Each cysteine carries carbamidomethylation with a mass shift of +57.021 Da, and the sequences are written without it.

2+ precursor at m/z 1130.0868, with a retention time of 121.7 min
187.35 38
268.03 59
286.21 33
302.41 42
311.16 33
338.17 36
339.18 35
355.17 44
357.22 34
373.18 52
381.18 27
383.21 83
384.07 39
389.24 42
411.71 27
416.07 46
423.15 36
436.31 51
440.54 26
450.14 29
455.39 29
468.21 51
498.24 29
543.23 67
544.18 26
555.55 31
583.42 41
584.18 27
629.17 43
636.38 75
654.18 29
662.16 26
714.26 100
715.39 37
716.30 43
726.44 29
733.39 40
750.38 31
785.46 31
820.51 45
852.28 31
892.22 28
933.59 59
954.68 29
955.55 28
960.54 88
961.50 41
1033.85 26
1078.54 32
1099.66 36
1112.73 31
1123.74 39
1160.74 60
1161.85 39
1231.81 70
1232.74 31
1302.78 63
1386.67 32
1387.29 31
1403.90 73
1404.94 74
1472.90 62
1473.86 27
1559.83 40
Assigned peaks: 187.35 = a2+, 355.17 = b4-H2O+, 373.18 = b4+, 733.39 = y7+, 820.51 = y8+, 933.59 = y9+, 1099.66 = b12+, 1160.74 = y12+, 1161.85 = y12+ 13C, 1231.81 = y13+, 1232.74 = y13+ 13C, 1302.78 = y14+, 1403.90 = y15+, 1404.94 = y15+ 13C, 1559.83 = y17+
Putative IDs:
1. DVSAVDLGVTAAGAVLSGVSDEVK - probable, 90%
PTMs: none
Theoretical neutral mass: 2258.1642 Da
Error: -2.3 ppm
Cleavages seen: 9 of 23
Protein: Acetyl-CoA acetyltransferase (DR_1960, Q9RT09)
Protein positions: 24-47
Neutral mass: 2258.159 Da
Order not shown by the fragments: D1-A4, V5-L7, G8-V9, G13-V15, G18-K24

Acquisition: Digestion enzyme: trypsin. Fragmentation | HCD. Fragments were measured at unit resolution, so match them within 0.5 m/z.